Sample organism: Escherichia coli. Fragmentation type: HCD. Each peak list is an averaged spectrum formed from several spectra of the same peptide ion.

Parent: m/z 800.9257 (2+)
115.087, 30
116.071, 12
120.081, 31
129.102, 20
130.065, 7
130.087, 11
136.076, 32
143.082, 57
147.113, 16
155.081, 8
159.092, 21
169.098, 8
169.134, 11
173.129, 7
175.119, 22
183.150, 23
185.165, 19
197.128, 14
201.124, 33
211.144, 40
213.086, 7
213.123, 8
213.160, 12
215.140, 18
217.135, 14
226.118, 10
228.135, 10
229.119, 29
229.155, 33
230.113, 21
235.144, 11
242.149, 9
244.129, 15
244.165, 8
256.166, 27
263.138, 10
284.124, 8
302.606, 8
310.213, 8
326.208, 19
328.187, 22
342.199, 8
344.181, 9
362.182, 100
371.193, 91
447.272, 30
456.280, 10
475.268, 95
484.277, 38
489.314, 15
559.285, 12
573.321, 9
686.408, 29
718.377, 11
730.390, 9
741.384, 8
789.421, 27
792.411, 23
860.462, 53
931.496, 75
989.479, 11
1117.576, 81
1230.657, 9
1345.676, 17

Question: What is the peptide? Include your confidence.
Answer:
  [+43.0058]-VIDIWAAANDRVSK | 0.99

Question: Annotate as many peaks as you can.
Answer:
115.087	a1+
129.102	y1-H2O+
130.087	y1-NH3+
143.082	b1+
147.113	y1+
159.092	imm(W)
201.124	internal ID-CO
229.119	internal ID
256.166	b2+
342.199	internal IDI
371.193	b3+
456.280	a4+
484.277	b4+
489.314	y4+
789.421	y7+
792.411	p-NH3++
860.462	y8+
931.496	y9+
1117.576	y10+
1230.657	y11+
1345.676	y12+

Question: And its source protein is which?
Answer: DNA-directed RNA polymerase subunit beta' (rpoC, P0A8T7), residues 682 to 695.

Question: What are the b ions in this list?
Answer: b1, b2, b3 and b4.

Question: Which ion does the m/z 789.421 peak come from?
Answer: m/z 789.421 corresponds to y7+, i.e. the last 7 residues (ANDRVSK), charge 1+.